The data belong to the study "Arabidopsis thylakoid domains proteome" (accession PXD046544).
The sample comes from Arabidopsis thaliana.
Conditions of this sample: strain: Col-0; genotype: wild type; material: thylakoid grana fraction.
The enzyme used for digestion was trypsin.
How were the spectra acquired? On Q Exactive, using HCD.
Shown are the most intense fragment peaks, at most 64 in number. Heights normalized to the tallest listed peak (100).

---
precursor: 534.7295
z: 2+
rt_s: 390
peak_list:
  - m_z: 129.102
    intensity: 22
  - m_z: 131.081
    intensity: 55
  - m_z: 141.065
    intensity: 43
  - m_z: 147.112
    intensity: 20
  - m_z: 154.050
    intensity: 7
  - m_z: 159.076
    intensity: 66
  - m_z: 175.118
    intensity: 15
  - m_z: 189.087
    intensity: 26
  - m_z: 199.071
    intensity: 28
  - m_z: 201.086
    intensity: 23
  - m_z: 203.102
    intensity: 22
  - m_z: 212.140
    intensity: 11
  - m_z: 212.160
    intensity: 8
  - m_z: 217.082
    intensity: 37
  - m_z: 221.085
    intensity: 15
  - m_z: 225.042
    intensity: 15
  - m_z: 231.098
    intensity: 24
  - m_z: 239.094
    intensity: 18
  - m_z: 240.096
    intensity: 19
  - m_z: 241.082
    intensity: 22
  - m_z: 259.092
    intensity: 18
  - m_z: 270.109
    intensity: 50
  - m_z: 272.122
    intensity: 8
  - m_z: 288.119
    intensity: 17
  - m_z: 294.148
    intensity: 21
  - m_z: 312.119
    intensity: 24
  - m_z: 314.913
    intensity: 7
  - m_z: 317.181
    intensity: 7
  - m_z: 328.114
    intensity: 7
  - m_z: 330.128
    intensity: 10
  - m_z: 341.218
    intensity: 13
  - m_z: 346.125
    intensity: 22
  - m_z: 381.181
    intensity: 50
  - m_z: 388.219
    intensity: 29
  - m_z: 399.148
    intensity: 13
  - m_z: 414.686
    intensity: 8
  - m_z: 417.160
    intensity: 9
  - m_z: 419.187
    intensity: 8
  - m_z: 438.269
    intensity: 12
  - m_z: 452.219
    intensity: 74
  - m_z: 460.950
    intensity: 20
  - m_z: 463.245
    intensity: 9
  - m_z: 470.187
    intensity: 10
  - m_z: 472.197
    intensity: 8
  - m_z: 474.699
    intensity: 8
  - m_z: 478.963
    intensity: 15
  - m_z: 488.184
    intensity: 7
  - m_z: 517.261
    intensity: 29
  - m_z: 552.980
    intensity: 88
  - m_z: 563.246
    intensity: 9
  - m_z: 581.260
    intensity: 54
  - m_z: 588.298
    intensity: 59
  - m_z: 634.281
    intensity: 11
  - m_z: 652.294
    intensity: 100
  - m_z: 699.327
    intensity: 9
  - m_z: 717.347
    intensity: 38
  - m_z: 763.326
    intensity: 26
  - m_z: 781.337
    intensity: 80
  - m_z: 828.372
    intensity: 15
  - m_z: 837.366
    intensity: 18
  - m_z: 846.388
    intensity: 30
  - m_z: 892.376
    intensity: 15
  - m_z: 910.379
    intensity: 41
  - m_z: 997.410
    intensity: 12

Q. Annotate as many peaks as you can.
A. 147.112 y_1, 294.148 y_2, 381.181 y_3, 452.219 y_4, 581.260 y_5, 652.294 y_6, 781.337 y_7, 910.379 y_8, 997.410 y_9, 159.076 b_2, 288.119 b_3, 417.160 b_4, 129.102 y_1-H2O, 317.181 y_3-CH4SO, 388.219 y_4-CH4SO, 517.261 y_5-CH4SO, 563.246 y_5-H2O, 588.298 y_6-CH4SO, 634.281 y_6-H2O, 763.326 y_7-H2O, 846.388 y_8-CH4SO, 892.376 y_8-H2O, 141.065 b_2-H2O, 270.109 b_3-H2O, 399.148 b_4-H2O, 470.187 b_5-H2O, 131.081 a_2, 189.087 internal-SE-CO, 199.071 internal-SE-H2O, 201.086 internal-EA, 217.082 internal-SE, 231.098 internal-EE-CO, 241.082 internal-EE-H2O, 259.092 internal-EE, 272.122 internal-AEA, 312.119 internal-EEA-H2O, 328.114 internal-SEE-H2O, 330.128 internal-EEA, 346.125 internal-SEE

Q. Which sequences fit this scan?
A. {"ASEEAEASM(ox)K": "99%"}

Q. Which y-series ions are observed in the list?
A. y1, y2, y3, y4, y5, y6, y7, y8 and y9.

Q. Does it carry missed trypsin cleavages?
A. Missed cleavages: none.

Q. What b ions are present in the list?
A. b2, b3 and b4.